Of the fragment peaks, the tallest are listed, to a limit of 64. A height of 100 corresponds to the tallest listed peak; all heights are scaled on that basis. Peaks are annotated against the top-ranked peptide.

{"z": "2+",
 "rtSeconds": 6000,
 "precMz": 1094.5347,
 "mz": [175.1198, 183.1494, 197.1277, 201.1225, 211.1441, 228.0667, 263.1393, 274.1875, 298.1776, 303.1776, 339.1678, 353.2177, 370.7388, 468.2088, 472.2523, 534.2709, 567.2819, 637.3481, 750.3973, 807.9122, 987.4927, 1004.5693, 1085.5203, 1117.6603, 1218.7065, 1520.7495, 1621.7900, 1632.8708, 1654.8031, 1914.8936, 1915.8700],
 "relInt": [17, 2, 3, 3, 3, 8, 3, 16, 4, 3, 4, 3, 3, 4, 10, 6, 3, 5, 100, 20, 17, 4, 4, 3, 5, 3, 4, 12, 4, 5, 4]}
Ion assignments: 175.1198 y1 | 274.1875 y2 | 534.2709 y4 | 637.3481 y10++ | 750.3973 y12++ | 807.9122 y13++ | 987.4927 y16++ | 1085.5203 p-H2O++ | 1654.8031 b14 | 1914.8936 b16
Putative peptide: VDMLDDPELRELVEMEVR
Posterior probability: 0.90
Theoretical neutral mass: 2187.0552 Da
Error: -0.1 ppm
Backbone bonds with an ion: 7 of 17
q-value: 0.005
Measured neutral mass: 2187.055 Da
Order taken from the database: V1-D2, M3-D5, P7-E8, L9-E14, M15-E16
Another precursor seems to contribute: ALSVNAGDEITLTSSLLTVAGR/2 at m/z 1094.60, with 303.1776 y3 | 1004.5693 y10 | 1117.6603 y11 | 1218.7065 y12

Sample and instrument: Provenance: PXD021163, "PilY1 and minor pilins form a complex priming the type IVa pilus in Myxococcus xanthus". Sample source (organism): Myxococcus xanthus DK 1622. Recorded for this sample: strain: DK1622 derivative. Proteolytic enzyme: trypsin. The spectra were recorded on Q Exactive.